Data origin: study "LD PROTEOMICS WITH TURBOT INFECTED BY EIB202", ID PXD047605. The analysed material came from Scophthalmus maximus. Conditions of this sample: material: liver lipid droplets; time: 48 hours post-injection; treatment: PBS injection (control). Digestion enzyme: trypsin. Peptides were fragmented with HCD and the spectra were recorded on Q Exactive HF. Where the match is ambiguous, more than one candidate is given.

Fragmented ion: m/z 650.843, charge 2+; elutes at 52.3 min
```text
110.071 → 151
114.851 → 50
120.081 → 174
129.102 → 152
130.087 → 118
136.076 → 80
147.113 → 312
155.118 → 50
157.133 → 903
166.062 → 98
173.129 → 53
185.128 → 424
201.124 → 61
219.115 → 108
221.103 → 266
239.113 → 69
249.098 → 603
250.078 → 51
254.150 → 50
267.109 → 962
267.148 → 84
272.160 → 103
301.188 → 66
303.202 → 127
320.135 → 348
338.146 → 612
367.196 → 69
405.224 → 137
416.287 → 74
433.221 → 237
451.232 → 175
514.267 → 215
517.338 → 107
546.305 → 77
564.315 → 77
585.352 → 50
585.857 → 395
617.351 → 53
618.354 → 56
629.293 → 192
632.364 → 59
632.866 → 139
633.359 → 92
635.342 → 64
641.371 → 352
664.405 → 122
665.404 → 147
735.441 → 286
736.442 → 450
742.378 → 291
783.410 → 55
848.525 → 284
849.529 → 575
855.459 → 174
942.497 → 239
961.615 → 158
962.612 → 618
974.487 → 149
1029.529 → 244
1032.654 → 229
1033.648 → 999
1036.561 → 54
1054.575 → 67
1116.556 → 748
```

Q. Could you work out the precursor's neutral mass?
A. 1299.671 Da, the result of (m/z minus 1.00728) times 2.

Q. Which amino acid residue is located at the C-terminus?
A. It is lysine (K).

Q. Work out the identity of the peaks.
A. a2 at 157.133; y10 at 1116.556; b2 at 185.128; y1 at 147.113; y6 at 742.378; y9 at 1029.529; y8 at 942.497; y4 at 514.267; y5 at 629.293; imm F at 120.081; y7 at 855.459; y1-H2O at 129.102; y1-NH3 at 130.087; b3 at 272.160; imm Y at 136.076; y3 at 367.196; b3-H2O at 254.150

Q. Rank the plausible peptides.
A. ALSSSLIDFGYK (confidence 99%)
Looks chimeric with: EHALLAFTLGVK [z=2] - b2 at 267.109; y3 at 303.202; b3 at 338.146; y4 at 416.287; b4 at 451.232; y5 at 517.338; b5 at 564.315; y6 at 664.405; y7 at 735.441; y8 at 848.525